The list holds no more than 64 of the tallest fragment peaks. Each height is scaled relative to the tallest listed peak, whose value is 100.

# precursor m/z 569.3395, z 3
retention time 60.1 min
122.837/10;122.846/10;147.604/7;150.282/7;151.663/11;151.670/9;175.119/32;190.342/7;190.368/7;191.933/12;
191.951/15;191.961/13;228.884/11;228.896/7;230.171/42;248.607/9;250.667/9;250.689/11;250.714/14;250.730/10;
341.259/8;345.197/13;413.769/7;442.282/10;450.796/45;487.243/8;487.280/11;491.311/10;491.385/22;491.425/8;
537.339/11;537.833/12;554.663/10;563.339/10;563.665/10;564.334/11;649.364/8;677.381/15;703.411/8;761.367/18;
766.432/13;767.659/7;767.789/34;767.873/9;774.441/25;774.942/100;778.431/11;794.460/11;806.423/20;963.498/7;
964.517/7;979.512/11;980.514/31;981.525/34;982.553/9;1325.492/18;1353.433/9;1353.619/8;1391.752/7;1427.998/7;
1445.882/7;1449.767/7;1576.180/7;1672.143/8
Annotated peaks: 450.80 y6²⁺; 230.17 intact tag; 175.12 y1; 806.42 b5; 677.38 b4; 778.43 a5; 563.34 b3; 563.67 prec-NH3³⁺; 442.28 y6-NH3²⁺; 703.41 y10²⁺; 413.77 y5-NH3²⁺
Interpretation: (+229.16)-AYVNEGPTLK(+229.16)R
Chance of being right: 0.98
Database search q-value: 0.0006
From protein: Large ribosomal subunit protein uL22 (rplV, A0AAX0JZN4)
Measured neutral mass: 1704.997 Da
Order not fixed by the main ion series: Y2-V3, G6-K10

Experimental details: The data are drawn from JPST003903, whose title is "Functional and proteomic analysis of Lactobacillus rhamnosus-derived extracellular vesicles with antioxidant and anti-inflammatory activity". Source species: Lacticaseibacillus rhamnosus. The sample: strain: BS-Pro-8 (KCTC 15876BP); material: bacterial vesicles (extracellular vesicles and cell-derived vesicles, pooled); method: TMT 6-plex, nano-LC C18, Orbitrap Exploris 480; tmt channels: extracellular vesicles and cell-derived vesicles. Digestion was done with trypsin. Fragmented using HCD.